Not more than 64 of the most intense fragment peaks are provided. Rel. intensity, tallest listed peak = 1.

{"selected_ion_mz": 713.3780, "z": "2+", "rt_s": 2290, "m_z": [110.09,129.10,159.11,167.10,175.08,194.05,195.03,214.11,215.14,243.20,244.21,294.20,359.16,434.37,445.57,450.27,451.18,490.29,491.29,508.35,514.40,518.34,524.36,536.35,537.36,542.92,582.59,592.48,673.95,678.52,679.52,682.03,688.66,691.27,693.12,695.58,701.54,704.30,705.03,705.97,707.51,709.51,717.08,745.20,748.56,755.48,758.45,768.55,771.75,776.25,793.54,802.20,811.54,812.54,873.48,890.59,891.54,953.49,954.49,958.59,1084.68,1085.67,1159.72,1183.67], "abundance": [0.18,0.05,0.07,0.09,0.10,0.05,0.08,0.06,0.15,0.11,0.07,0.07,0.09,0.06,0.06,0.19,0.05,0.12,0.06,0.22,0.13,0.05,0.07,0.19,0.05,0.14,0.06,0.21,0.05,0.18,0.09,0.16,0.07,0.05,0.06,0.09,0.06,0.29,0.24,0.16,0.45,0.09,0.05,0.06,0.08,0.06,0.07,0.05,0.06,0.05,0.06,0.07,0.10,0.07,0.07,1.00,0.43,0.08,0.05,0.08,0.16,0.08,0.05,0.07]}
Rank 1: ELVGHPDIDKFR
Confidence in the match: firm
Modifications: none; Mass error: +0.2 ppm; Intensity explained: 57%; Backbone bonds with an ion: 8 of 11; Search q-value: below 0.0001; Source protein: Uncharacterized protein (TGME49_225020, S8G5Q1); Residues: 56-67; Neutral mass: 1424.741 Da; Residues whose order the peaks leave open: E1-L2, I8-D9, K10-F11
Peak annotations: 110.09 [imm(H)], 175.08 [y1], 215.14 [a2], 243.20 [b2], 450.27 [y3], 451.18 [y3 isotope], 508.35 [a5], 514.40 [y8^2], 518.34 [b5-H2O], 536.35 [b5], 537.36 [b5 isotope], 542.92 [y9^2], 592.48 [y10^2], 678.52 [y5], 679.52 [y5 isotope], 704.30 [parent-H2O^2], 748.56 [b7], 793.54 [y6], 873.48 [y7-NH3], 890.59 [y7], 891.54 [y7 isotope], 958.59 [b9-H2O], 1084.68 [y9], 1085.67 [y9 isotope], 1183.67 [y10]

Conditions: The sample was taken from Toxoplasma gondii. The peptides come from proteins digested with trypsin. The instrument used was Orbitrap Eclipse. Expect fragment mass errors of up to 0.5 m/z.